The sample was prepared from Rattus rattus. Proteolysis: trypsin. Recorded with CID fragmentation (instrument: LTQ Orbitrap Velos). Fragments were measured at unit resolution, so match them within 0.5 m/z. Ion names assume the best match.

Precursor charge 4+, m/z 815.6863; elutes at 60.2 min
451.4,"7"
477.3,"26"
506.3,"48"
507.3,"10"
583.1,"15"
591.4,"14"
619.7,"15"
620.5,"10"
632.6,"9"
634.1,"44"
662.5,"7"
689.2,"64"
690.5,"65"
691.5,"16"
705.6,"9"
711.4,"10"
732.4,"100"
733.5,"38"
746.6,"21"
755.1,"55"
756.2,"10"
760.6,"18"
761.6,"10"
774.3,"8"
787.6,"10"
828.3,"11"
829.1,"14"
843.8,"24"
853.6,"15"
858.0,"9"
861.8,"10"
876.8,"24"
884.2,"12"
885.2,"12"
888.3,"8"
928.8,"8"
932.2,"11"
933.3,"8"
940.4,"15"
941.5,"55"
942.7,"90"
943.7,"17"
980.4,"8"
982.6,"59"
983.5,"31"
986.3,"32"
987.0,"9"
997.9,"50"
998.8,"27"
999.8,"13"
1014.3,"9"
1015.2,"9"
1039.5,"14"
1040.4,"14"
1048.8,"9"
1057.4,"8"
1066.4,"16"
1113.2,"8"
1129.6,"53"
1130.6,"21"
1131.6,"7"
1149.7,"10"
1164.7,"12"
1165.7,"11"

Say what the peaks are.
506.3 -> y4 | 732.4 -> y6 | 1164.7 -> y7 | 583.1 -> y7²⁺ | 632.6 -> y8²⁺ | 689.2 -> y9²⁺ | 876.8 -> y12²⁺ | 941.5 -> y13²⁺ | 997.9 -> y14²⁺ | 1066.4 -> y15²⁺ | 928.8 -> y20³⁺ | 477.3 -> b2 | 591.4 -> b3 | 690.5 -> b4 | 853.6 -> b5 | 982.6 -> b6 | 1129.6 -> b7 | 634.1 -> b8²⁺ | 755.1 -> b10²⁺ | 942.7 -> b13²⁺ | 1048.8 -> b15²⁺ | 1057.4 -> y15-H2O²⁺ | 1039.5 -> b15-H2O²⁺ | 662.5 -> a4 | 507.3 -> y4 isotope | 691.5 -> b4 isotope | 733.5 -> y6 isotope | 983.5 -> b6 isotope | 1130.6 -> b7 isotope | 1165.7 -> y7 isotope

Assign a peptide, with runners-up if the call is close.
(itraq8)-GDNVYEFHLEFLDLVK(itraq8)PEPAYR (99%)

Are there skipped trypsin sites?
It has none.

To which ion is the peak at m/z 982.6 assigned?
The ion b6 gives the peak at m/z 982.6; it corresponds to the first 6 residues (GDNVYE), charge 1+.